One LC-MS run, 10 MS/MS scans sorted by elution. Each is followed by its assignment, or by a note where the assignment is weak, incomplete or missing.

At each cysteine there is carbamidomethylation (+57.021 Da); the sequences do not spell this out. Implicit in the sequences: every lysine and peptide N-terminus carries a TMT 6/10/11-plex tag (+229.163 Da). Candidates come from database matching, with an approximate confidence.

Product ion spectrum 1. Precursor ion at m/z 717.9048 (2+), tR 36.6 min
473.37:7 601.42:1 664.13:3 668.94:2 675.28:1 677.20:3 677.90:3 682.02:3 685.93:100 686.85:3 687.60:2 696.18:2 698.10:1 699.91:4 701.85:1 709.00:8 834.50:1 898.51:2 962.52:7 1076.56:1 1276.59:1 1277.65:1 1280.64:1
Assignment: ENM[+15.9949]TLQPK - 0.60 or ENDVFQPK - 0.10
Annotation for the first candidate: 601.42: y(3), 709.00: parent-H2O++, 834.50: b(5)

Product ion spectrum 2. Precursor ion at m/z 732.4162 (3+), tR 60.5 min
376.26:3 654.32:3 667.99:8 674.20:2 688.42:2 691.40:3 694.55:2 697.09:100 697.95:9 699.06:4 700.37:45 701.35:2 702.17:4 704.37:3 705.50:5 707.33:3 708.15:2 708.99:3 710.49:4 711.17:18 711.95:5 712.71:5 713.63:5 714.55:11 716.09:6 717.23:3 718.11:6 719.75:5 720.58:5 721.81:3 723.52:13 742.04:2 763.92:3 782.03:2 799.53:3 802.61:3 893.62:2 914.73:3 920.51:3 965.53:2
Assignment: no reliable match

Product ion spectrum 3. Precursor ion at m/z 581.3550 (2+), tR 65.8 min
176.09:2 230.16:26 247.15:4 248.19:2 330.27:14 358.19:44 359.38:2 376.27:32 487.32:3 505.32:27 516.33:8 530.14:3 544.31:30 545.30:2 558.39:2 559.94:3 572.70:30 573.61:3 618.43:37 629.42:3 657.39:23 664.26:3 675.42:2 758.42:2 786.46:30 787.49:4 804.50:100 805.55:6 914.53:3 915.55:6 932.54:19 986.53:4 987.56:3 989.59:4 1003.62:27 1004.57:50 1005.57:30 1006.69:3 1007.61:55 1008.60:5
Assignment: not identified

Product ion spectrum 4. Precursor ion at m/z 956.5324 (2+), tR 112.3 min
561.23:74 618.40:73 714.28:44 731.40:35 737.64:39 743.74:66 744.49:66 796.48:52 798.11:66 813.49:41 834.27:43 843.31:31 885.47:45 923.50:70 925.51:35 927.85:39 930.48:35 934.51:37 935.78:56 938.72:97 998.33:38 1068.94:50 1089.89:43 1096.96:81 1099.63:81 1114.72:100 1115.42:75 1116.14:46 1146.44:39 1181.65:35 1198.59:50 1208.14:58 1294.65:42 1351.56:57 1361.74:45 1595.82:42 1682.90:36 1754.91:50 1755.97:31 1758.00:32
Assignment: unidentified

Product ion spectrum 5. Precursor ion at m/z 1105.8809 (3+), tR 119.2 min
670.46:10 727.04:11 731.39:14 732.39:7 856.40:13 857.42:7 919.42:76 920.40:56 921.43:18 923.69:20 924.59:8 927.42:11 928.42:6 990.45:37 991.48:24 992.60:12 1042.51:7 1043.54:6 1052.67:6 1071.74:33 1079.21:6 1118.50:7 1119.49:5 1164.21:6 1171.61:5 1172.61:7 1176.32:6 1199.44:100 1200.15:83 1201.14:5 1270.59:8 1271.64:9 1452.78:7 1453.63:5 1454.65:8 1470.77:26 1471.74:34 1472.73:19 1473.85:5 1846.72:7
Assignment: AEVMAPDVEVSLPSVETDVQAPGSM[+15.9949]LDGAR - 0.90
Modified residues: oxidation on M25; Elemental formula: C137[13C]4H232N35[15N]O51S2; Calculated mass: 3314.6213 Da; Precursor mass error: -0.1 ppm; Bond coverage: 8 of 29; Protein match: Protein AHNAK2 (AHNAK2, Q8IVF2)
Annotation: 731.39: b(5), 732.39: b(5) isotope, 919.42: y(9), 920.40: y(9) isotope, 923.69: y(18)++, 990.45: y(10), 991.48: y(10) isotope, 1042.51: b(8), 1118.50: y(11), 1119.49: y(11) isotope, 1171.61: b(9), 1199.44: b(21)++, 1270.59: b(10), 1452.78: b(12)-H2O, 1453.63: b(12)-H2O isotope, 1470.77: b(12)

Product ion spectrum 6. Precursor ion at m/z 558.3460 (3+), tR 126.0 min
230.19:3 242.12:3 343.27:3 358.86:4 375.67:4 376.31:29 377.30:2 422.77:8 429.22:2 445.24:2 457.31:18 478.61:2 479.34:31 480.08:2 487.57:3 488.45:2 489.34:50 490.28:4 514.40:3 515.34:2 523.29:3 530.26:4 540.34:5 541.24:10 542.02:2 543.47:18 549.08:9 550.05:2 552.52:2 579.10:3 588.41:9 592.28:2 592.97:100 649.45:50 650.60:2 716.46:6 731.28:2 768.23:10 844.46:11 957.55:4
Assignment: ETAEALLQVLK - 0.98
Modified residues: only the fixed ones; Elemental formula: C70[13C]8H135N15[15N]2O22; Calculated mass: 1672.0177 Da; Precursor mass error: -0.9 ppm; Bond coverage: 6 of 10; Protein match: Methylenetetrahydrofolate reductase (NADPH) (MTHFR, P42898)
Annotation: 358.86: y(4)++, 376.31: y(1), 377.30: y(1) isotope, 422.77: b(6)++, 479.34: b(7)++, 489.34: y(2), 490.28: y(2) isotope, 543.47: b(8)++, 588.41: y(3), 592.97: b(9)++, 649.45: b(10)++, 716.46: y(4), 731.28: b(5), 844.46: b(6), 957.55: b(7)

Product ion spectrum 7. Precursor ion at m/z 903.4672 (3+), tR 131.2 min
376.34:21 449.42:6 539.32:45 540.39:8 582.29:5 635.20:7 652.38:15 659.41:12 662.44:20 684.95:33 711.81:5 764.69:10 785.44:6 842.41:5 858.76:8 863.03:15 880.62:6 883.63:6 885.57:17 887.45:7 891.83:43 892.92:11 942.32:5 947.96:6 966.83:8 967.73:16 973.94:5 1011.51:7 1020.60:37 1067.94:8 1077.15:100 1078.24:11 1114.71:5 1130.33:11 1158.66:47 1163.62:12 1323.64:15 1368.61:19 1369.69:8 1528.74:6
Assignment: not identified

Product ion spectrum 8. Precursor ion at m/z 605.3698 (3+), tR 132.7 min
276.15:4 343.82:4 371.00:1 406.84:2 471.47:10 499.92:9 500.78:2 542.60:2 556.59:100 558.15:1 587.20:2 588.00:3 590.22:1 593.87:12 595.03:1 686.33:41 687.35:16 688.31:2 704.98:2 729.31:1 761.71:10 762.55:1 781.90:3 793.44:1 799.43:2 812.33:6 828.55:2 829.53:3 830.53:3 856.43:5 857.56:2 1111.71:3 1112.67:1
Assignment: unassigned

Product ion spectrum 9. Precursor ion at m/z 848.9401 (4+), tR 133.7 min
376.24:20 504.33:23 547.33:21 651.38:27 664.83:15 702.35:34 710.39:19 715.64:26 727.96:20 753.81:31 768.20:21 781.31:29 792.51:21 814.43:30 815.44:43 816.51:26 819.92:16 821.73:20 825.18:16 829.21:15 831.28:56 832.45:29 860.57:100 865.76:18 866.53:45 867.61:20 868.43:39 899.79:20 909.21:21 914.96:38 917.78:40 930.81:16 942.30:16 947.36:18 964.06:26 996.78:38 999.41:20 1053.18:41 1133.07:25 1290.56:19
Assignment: DKLSNPLDICYDVLCENAYFQK - 0.98
Modified residues: only the fixed ones; Elemental formula: C143[13C]12H241N32[15N]3O45S2; Calculated mass: 3391.7401 Da; Precursor mass error: -2.6 ppm; Bond coverage: 12 of 21; Protein match: WD repeat-containing protein 11 (WDR11, Q9BZH6)
Annotation: 376.24: y(1), 504.33: y(2), 651.38: y(3), 702.35: b(2), 727.96: b(9)++, 814.43: y(4), 815.44: b(3), 816.51: b(3) isotope, 868.43: y(5)-NH3, 947.36: b(12)++, 996.78: b(13)++, 999.41: y(6), 1053.18: b(14)++, 1133.07: b(15)++, 1290.56: b(18)++

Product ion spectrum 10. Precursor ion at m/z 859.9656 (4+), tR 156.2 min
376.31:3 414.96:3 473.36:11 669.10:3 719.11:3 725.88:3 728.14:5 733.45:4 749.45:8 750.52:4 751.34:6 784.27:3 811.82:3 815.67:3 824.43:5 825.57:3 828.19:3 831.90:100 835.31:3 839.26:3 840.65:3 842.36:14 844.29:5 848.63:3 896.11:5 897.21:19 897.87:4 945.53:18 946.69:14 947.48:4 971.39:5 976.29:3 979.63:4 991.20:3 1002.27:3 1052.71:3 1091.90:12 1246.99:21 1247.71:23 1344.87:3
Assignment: ASFITPVPGGVGPM[+15.9949]TVAMLMQSTVESAKR - 0.25 or ASFITPVPGGVGPMTVAM[+15.9949]LMQSTVESAKR - 0.20 or ASFITPVPGGVGPMTVAMLM[+15.9949]QSTVESAKR - 0.15
Annotation for the first candidate: 473.36: b(7)++, 749.45: b(5), 750.52: b(5) isotope, 831.90: y(22)+++, 897.21: y(24)+++, 945.53: b(7), 1091.90: y(18)++, 1246.99: y(22)++, 1344.87: y(24)++

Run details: Species sampled: Homo sapiens. Sample conditions: fraction: 17. The proteins were cleaved with trypsin. Instrument and fragmentation method: Orbitrap Fusion Lumos, CID. Low-resolution MS/MS; allow 0.5 m/z on fragment masses.